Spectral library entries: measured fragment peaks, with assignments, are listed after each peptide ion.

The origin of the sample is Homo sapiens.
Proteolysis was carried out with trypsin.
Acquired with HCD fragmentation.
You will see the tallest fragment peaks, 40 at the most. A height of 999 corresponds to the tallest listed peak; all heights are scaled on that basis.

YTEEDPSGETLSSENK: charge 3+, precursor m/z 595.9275
• 129.102 → 167 <y1-H2O>
• 136.076 → 321 <imm. Y>
• 185.092 → 85 <internal PS>
• 185.165 → 77
• 187.071 → 131 <internal GE>
• 187.144 → 154
• 192.102 → 190
• 213.087 → 96 <internal DP>
• 226.119 → 77
• 231.097 → 111 <internal TE>
• 237.123 → 257 <a2>
• 241.081 → 76
• 244.130 → 75 <y2-NH3>
• 247.108 → 98 <b2-H2O>
• 261.156 → 270 <y2>
• 265.119 → 160 <b2>
• 355.070 → 127
• 356.110 → 84 <internal EED-H2O>
• 357.068 → 221
• 371.158 → 106 <internal PSGE>
• 374.120 → 80 <internal EED>
• 376.150 → 83 <b3-H2O>
• 402.655 → 93
• 454.194 → 84
• 477.231 → 290 <y4>
• 546.264 → 72
• 564.263 → 999 <y5>
• 620.219 → 88 <b5-H2O>
• 638.230 → 320 <b5>
• 677.346 → 408 <y6>
• 757.361 → 259
• 778.395 → 398 <y7>
• 822.313 → 97 <b7>
• 861.330 → 74 <b8-H2O>
• 879.337 → 125 <b8>
• 946.446 → 96 <y9-H2O>
• 964.459 → 138 <y9>
• 1008.376 → 135 <b9>
• 1091.414 → 106 <b10-H2O>
• 1130.531 → 77 <y11-H2O>
Assignment confidence: very strong, 99%

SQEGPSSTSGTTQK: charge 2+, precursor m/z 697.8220
• 105.066 → 429
• 129.102 → 76 <y1-H2O>
• 147.112 → 114 <y1>
• 181.060 → 195
• 188.102 → 53 <a2>
• 199.071 → 189 <b2-NH3>
• 204.134 → 57
• 216.097 → 999 <b2>
• 257.160 → 129 <y2-H2O>
• 258.143 → 185 <y2-NH3>
• 275.170 → 610 <y2>
• 328.112 → 96 <b3-NH3>
• 332.108 → 56
• 345.139 → 208 <b3>
• 376.218 → 82 <y3>
• 385.133 → 82 <b4-NH3>
• 388.254 → 318
• 402.163 → 46 <b4>
• 403.227 → 47
• 423.153 → 60
• 439.191 → 56
• 475.286 → 860
• 482.228 → 54
• 497.246 → 144 <y10++>
• 534.286 → 118 <y5>
• 546.324 → 296
• 621.320 → 157 <y6>
• 633.340 → 142
• 634.334 → 107
• 669.270 → 54
• 679.300 → 68
• 680.276 → 53
• 722.368 → 197 <y7>
• 809.398 → 189 <y8>
• 896.432 → 114 <y9>
• 993.483 → 396 <y10>
• 1032.496 → 48 <y11-H2O>
• 1050.504 → 576 <y11>
• 1161.536 → 111 <y12-H2O>
• 1179.547 → 404 <y12>
Assignment confidence: very strong, 99%

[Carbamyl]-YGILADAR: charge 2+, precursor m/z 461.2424
• 110.071 → 30
• 114.066 → 24
• 115.087 → 45
• 119.049 → 32
• 120.081 → 120
• 129.102 → 42
• 136.076 → 803 <imm. Y>
• 143.118 → 79 <internal GI-CO>
• 147.113 → 24
• 157.133 → 28 <internal LA-CO>
• 158.092 → 80 <y1-NH3>
• 171.113 → 21 <internal GI>
• 175.119 → 233 <y1>
• 179.081 → 470 <a1>
• 185.128 → 26 <internal LA>
• 193.097 → 37
• 199.180 → 34
• 207.076 → 186 <b1>
• 221.092 → 146
• 229.129 → 77 <y2-NH3>
• 233.165 → 46
• 246.156 → 999 <y2>
• 261.160 → 24
• 264.098 → 301 <b2>
• 284.197 → 34 <internal GIL>
• 300.155 → 58 <internal LAD>
• 306.181 → 28
• 344.157 → 53 <y3-NH3>
• 349.187 → 43 <a3>
• 360.199 → 22
• 361.183 → 72 <y3>
• 377.182 → 27 <b3>
• 415.194 → 31 <y4-NH3>
• 432.220 → 158 <y4>
• 528.276 → 29 <y5-NH3>
• 545.304 → 496 <y5>
• 546.278 → 31
• 658.389 → 69 <y6>
• 659.362 → 28
• 715.410 → 333 <y7>
Assignment confidence: very strong, 99%

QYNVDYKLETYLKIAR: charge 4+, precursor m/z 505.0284
• 120.081 → 435
• 129.103 → 999
• 136.076 → 844 <imm. Y>
• 143.119 → 130
• 169.134 → 413
• 171.114 → 132
• 175.119 → 252 <y1>
• 186.125 → 134
• 197.129 → 201
• 247.109 → 537
• 268.167 → 229
• 275.104 → 128 <b2-NH3>
• 299.061 → 136
• 301.061 → 131
• 359.242 → 414 <y3>
• 367.235 → 235
• 389.148 → 140 <b3-NH3>
• 432.769 → 200 <y7++>
• 464.959 → 371
• 466.610 → 338 <y11+++>
• 487.340 → 399 <y4>
• 498.274 → 226
• 500.524 → 134 <precursor-H2O++++>
• 509.313 → 232
• 553.832 → 396 <y9++>
• 569.316 → 154
• 573.289 → 165
• 600.421 → 253 <y5>
• 602.261 → 392 <b5-H2O>
• 617.880 → 212 <y10++>
• 656.382 → 285
• 727.413 → 188
• 763.481 → 158 <y6>
• 814.445 → 250
• 864.530 → 218 <y7>
• 943.495 → 228
• 993.579 → 183 <y8>
• 1014.530 → 152
• 1106.657 → 129 <y9>
• 1145.569 → 138
Assignment confidence: very strong, 99%